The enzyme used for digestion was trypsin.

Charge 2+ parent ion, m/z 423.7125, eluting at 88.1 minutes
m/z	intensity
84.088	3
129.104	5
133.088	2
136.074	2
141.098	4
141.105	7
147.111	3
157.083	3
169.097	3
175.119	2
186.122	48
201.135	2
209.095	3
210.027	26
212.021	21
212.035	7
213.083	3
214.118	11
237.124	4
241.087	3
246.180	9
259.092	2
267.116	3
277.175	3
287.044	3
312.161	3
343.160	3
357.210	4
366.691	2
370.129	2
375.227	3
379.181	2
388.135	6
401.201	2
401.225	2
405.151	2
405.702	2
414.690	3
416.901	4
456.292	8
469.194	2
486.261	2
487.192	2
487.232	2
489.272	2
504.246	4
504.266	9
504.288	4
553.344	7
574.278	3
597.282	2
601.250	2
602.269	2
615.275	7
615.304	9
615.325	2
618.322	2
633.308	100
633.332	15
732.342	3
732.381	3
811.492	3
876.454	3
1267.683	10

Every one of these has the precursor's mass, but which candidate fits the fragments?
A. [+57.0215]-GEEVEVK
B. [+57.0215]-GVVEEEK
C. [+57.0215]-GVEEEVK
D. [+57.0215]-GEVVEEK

[+57.0215]-GVEEEVK, candidate C.

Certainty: 85%
Marked peaks: 147.111 is y1+, 246.180 is y2+, 375.227 is y3+, 504.266 is y4+, 633.308 is y5+, 732.381 is y6+, 366.691 is y6++, 214.118 is b2+, 343.160 is b3+, 601.250 is b5+, 129.104 is y1-H2O+, 357.210 is y3-H2O+, 486.261 is y4-H2O+, 487.232 is y4-NH3+, 615.304 is y5-H2O+, 186.122 is a2+, 259.092 is internal EE, 370.129 is internal EEE-H2O, 388.135 is internal EEE